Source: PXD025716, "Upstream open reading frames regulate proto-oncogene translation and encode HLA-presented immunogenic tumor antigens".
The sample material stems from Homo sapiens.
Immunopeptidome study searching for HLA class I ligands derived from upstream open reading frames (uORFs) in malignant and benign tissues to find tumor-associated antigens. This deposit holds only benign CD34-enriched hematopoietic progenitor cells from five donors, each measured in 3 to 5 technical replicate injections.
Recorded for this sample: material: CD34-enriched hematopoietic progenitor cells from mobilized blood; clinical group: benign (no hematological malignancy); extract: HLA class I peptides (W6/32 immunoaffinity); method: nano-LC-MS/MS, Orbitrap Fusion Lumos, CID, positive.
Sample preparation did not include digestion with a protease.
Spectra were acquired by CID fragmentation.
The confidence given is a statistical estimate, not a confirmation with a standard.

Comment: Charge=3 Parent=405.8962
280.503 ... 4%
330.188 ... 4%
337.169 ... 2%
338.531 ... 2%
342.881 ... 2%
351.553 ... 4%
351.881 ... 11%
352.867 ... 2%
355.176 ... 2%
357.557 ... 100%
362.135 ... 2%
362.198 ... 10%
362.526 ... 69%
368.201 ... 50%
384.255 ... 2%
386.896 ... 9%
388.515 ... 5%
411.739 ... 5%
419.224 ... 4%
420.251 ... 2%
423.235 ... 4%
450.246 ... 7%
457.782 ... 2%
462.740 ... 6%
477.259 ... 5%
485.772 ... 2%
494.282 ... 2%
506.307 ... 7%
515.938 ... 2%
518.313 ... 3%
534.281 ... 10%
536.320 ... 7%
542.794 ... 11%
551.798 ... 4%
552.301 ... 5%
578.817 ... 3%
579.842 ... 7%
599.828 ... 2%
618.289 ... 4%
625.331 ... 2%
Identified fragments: 411.74 [b6-NH3++], 420.25 [b6++], 477.26 [b7-NH3++], 485.77 [b7++], 534.28 [b8-NH3++], 542.79 [b8++]
Call: RRQRLEMNL
Confidence in the match: 90%
Also possible: none in contention
Formula: C49H90N20O14S | Precursor error: +0.1 ppm | Explained intensity: 9% | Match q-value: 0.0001 | Species: Homo sapiens | Neutral mass: 1214.667 Da